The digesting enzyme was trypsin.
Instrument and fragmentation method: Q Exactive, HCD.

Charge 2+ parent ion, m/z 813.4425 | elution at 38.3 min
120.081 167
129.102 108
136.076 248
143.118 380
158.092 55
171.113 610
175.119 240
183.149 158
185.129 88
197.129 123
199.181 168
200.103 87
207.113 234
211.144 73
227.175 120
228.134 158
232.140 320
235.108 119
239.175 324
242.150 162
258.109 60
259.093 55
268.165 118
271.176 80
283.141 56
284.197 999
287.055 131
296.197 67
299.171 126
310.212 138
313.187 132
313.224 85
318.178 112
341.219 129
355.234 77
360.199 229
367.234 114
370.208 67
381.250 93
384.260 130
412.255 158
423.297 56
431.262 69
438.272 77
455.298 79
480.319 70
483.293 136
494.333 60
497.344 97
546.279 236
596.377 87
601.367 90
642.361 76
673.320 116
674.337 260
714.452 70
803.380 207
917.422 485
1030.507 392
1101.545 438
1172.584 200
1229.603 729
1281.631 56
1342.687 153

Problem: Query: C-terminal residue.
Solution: Arginine (R).

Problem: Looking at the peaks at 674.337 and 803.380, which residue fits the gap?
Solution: That is a gap of 129.043, so it matches glutamate (E) (residue mass 129.043).

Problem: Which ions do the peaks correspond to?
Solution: 175.119 = y1 +R; 232.140 = y2 +G; 360.199 = y3 +Q; 546.279 = y4 +W; 674.337 = y5 +Q; 803.380 = y6 +E; 917.422 = y7 +N; 1030.507 = y8 +L; 1101.545 = y9 +A; 1172.584 = y10 +A; 1229.603 = y11 +G; 1342.687 = y12 +L; 171.113 = b2 +GL; 284.197 = b3 +L; 596.377 = b7; 158.092 = y1-NH3; 143.118 = a2; 185.129 = int AL; 199.181 = int LL-CO; 200.103 = int GAA; 227.175 = int LL; 228.134 = int LN; 242.150 = int LGA; 258.109 = int EQ; 299.171 = int ALN; 313.187 = int LGAA; 355.234 = int LLGA; 370.208 = int AALN

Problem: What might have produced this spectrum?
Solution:
* GLLLGAALNEQWQGR: 99%

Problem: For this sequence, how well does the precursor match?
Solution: theoretical_mz=813.4415; error=+1.2 ppm.